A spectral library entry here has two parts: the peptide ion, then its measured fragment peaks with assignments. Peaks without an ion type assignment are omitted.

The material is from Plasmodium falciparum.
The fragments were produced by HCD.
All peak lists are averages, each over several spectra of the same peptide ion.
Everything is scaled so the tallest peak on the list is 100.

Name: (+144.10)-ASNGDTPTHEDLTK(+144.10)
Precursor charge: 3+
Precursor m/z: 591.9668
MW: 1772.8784
#mz	I(rel)	label
110.071	60.2	imm(H)
145.107	25.6	cleaved tag
216.145	5.8	b1
291.215	100.0	y1
303.179	6.4	b2
392.263	50.8	y2
443.741	54.3	y6^2+
444.250	17.8	y6^2+ iso1
494.268	11.3	y7^2+
504.728	11.0	b9-17^2+
505.348	50.2	y3
542.791	29.1	y8^2+
586.292	25.2	p-17^3+
586.627	30.8	p-17^3+ iso1
620.375	77.7	y4
673.292	19.3	b6-17
679.341	20.4	y11^2+
731.408	15.0	y5-18
749.417	60.2	y5
871.392	19.4	b8-17
886.477	17.9	y6
987.524	9.9	y7
$$$$
Certainty: near certain, 99%

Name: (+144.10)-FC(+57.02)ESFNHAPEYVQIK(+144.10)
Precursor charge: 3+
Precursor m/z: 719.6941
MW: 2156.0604
#mz	I(rel)	label
110.072	100.0	imm(H)
136.076	5.7	imm(Y)
145.108	11.9	cleaved tag
181.109	3.6	int HA-28
199.108	8.5	int PE-28
209.104	5.1	int HA
224.115	4.9	int NH-28
227.103	21.7	int PE
228.135	3.5	int VQ
252.110	2.6	int NH
291.216	35.8	y1
292.179	6.5	b1
390.167	20.3	int PEY
391.199	3.6	int YVQ
404.300	28.1	y2
452.210	6.3	b2
489.236	7.4	int PEYV
510.797	3.1	y7^2+
514.349	7.7	y3-18
515.332	17.7	y3-17
525.220	7.9	b7-17^2+
532.360	13.8	y3
533.732	20.1	b7^2+
553.259	2.8	a3
569.251	6.1	b8^2+
581.253	15.6	b3
617.295	7.9	int PEYVQ
631.429	13.0	y4
650.275	9.6	b4-18
668.286	16.4	b4
730.380	3.2	int PEYVQI
787.360	4.0	a5
794.493	11.0	y5
797.344	11.3	b5-18
815.355	10.1	b5
901.403	6.2	a6
923.536	4.1	y6
929.398	51.0	b6
1020.588	27.3	y7
1066.458	3.1	b7
1091.626	3.0	y8
$$$$
Certainty: near certain, 99%

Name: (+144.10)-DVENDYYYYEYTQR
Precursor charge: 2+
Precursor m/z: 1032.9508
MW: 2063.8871
#mz	I(rel)	label
101.071	4.1	imm(Q)
102.055	4.6	imm(E)
136.076	48.3	imm(Y)
145.109	13.9	cleaved tag
175.120	34.1	y1
216.098	7.7	int EN-28
230.078	3.8	int ND
230.115	4.3	int TQ
244.094	4.2	int EN
260.138	100.0	b1
286.153	4.2	y2-17
293.115	3.8	int YE
299.141	7.7	int YY-28
327.134	10.4	int YY
331.212	18.3	a2
359.207	28.9	b2
387.201	4.4	y3-17
393.142	4.5	int NDY
404.227	8.5	y3
456.178	4.1	int YYE
460.255	9.9	a3
488.250	45.3	b3
567.292	29.1	y4
602.293	17.7	b4
696.333	11.3	y5
700.293	9.8	b5-17
717.321	72.5	b5
852.390	7.8	a6
859.396	20.2	y6
880.385	29.0	b6
1022.463	33.0	y7
1043.447	17.0	b7
1185.524	24.3	y8
1206.512	3.9	b8
1348.594	34.2	y9
1463.620	10.1	y10
1577.658	10.8	y11
1578.662	13.7	y11 iso1
$$$$
Certainty: near certain, 99%

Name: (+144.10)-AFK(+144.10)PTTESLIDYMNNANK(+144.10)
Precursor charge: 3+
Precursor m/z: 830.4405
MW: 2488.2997
#mz	I(rel)	label
136.075	43.9	imm(Y)
145.108	53.8	cleaved tag
188.150	7.1	a1
201.123	7.7	int SL
216.145	8.7	b1
291.214	100.0	y1
318.208	8.5	b3^2+
388.230	11.9	y2-17
405.257	43.8	y2
417.259	9.5	b5^2+
458.778	7.5	b6-18^2+
467.783	10.8	b6^2+
476.294	26.9	y3
523.300	6.7	b7-18^2+
532.305	44.4	b7^2+
566.815	66.0	b8-18^2+
575.820	80.7	b8^2+
590.336	15.5	y4
607.417	9.7	a3
618.366	9.4	int FK(+144.10)PT
623.357	17.2	b9-18^2+
632.363	12.7	b9^2+
635.412	33.4	b3
687.354	9.6	y5-17
704.381	20.6	y5
746.419	16.5	b11^2+
835.420	11.7	y6
998.482	6.5	y7
1113.507	7.8	y8
1132.622	6.7	b8-18
1150.635	6.7	b8
$$$$
Certainty: near certain, 99%